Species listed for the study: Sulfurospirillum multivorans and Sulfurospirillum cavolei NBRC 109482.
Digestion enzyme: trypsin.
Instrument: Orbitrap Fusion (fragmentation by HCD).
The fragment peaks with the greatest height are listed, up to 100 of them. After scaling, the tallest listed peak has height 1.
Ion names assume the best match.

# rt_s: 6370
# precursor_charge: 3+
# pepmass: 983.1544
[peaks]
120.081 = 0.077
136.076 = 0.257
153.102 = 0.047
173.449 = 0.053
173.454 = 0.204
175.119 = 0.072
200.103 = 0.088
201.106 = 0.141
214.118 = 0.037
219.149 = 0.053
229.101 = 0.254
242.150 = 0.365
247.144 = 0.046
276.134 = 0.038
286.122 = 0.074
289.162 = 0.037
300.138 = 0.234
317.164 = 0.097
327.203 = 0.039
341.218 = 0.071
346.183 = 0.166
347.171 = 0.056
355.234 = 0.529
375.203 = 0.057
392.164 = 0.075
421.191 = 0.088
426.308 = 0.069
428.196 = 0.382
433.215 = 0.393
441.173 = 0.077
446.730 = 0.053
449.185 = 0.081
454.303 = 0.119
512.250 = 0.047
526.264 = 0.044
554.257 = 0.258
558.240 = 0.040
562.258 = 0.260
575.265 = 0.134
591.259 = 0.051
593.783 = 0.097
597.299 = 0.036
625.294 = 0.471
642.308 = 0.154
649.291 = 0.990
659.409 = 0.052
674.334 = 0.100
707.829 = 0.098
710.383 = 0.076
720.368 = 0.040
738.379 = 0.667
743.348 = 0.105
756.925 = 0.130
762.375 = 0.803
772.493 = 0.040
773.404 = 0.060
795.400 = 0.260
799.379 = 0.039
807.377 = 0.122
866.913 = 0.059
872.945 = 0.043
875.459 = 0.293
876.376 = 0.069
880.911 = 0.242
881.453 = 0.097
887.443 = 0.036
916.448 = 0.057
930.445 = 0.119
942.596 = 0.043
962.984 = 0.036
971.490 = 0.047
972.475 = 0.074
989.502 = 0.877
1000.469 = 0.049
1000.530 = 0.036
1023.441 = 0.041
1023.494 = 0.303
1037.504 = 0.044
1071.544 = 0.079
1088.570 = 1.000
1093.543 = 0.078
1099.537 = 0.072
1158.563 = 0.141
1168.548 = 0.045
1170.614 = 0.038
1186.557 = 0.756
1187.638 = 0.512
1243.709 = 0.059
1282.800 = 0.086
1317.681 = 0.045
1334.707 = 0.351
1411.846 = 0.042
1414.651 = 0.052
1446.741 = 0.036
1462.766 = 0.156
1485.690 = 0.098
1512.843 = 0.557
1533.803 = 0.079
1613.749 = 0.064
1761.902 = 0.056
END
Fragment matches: immonium F (120.08) | immonium Y (136.08) | y1+ (175.12) | internal AQ (200.10) | internal PM-CO (201.11) | internal VN (214.12) | internal FV-CO (219.15) | internal PM (229.10) | internal FV (247.14) | internal QF (276.13) | internal GPM (286.12) | y2+ (289.16) | internal PMA (300.14) | internal VNL (327.20) | internal NLL (341.22) | y3+ (346.18) | internal AQF (347.17) | internal QFV (375.20) | internal PMY (392.16) | internal PMAQ (428.20) | y4+ (433.22) | b4+ (441.17) | b9++ (446.73) | internal GPMY (449.19) | b10++ (512.25) | a5+ (526.26) | b5+ (554.26) | y5+ (562.26) | internal PMAQF (575.27) | b11++ (593.78) | a6+ (597.30) | b6+ (625.29) | b12++ (642.31) | y6+ (649.29) | internal PMAQFV (674.33) | b13++ (707.83) | a7+ (710.38) | b7-H2O+ (720.37) | b7+ (738.38) | b14++ (743.35) | y7+ (762.38) | b8+ (795.40) | b15++ (807.38) | y16-NH3++ (872.95) | y8+ (875.46) | b16++ (880.91) | y16++ (881.45) | b17++ (930.45) | y17++ (962.98) | y9-H2O+ (971.49) | y9-NH3+ (972.48) | y9+ (989.50) | b10+ (1023.49) | y10-NH3+ (1071.54) | y10+ (1088.57) | b20++ (1093.54) | a11+ (1158.56) | b11-H2O+ (1168.55) | y11-NH3+ (1170.61) | b11+ (1186.56) | y11+ (1187.64) | y12-NH3+ (1317.68) | y12+ (1334.71) | b13+ (1414.65) | y13+ (1462.77) | b14+ (1485.69) | y14+ (1533.80) | b15+ (1613.75) | y16+ (1761.90)
ID: STDHLAIGPMYPMAQFVVNLLSESGNR [confident, 99%]
Modified residues: none
Molecular formula: C129H203N35O40S2
Calculated mass: 2946.4368 Da
Protein's organism: Sulfurospirillum multivorans
Looks chimeric with: LQLVPTAWDGIIAGLLTGK [z=2] - b2+ (242.15) | b3+ (355.23) | b4+ (454.30) | y7+ (659.41) | y8+ (772.49) | y10+ (942.60) | y12+ (1243.71) | y15+ (1512.84)